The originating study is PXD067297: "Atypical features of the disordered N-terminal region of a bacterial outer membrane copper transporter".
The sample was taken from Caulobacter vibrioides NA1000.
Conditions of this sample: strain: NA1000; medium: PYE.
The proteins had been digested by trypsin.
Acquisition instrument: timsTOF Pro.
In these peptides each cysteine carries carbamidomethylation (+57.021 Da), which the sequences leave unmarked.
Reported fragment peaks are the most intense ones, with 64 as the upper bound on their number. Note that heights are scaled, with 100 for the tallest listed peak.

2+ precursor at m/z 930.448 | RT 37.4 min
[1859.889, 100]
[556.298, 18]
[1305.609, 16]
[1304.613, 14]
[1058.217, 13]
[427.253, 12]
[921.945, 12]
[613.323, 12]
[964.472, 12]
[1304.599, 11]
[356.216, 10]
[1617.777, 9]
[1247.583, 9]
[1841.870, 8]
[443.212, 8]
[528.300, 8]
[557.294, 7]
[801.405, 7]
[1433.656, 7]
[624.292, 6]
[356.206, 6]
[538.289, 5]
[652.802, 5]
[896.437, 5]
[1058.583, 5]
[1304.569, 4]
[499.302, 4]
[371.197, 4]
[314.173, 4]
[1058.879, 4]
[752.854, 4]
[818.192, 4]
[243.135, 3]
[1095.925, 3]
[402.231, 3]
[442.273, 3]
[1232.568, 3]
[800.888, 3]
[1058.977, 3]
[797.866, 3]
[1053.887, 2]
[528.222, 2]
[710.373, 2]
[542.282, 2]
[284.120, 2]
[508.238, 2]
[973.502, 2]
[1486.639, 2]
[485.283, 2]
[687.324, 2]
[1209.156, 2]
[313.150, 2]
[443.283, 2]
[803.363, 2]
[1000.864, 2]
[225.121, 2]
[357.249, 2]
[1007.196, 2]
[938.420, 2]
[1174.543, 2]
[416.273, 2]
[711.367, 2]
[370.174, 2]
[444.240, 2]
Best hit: LELAEGPGEYNGMGPGLR
Confidence: 0.99
PTMs: none | Monoisotopic mass: 1858.8883 Da | Intensity explained: 69% | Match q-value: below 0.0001 | Source protein: histidine kinase (CCNA_02842, A0A0H3CAU7) | Protein positions: 442-459 | Organism: Caulobacter vibrioides | Order taken from the database: L1-E2, G8-E9, N11-M13, P15-R18
Fragment assignments:
y4: 442.273
y5: 499.302
y8: 801.405
y9: 964.472
y12: 1247.583
y12^2: 624.292
y13: 1304.599
y13^2: 652.802
y14: 1433.656
y15^2: 752.854
y16: 1617.777
b2: 243.135
b3: 356.216
b4: 427.253
b5: 556.298
b6: 613.323
b7: 710.373
b9: 896.437
y16-17^2: 800.888
b2-18: 225.121
b5-18: 538.289
a5: 528.300
p-17^2: 921.945
p: 1859.889
ELA internal: 314.173
ELAE internal: 443.212
y13 iso1: 1305.609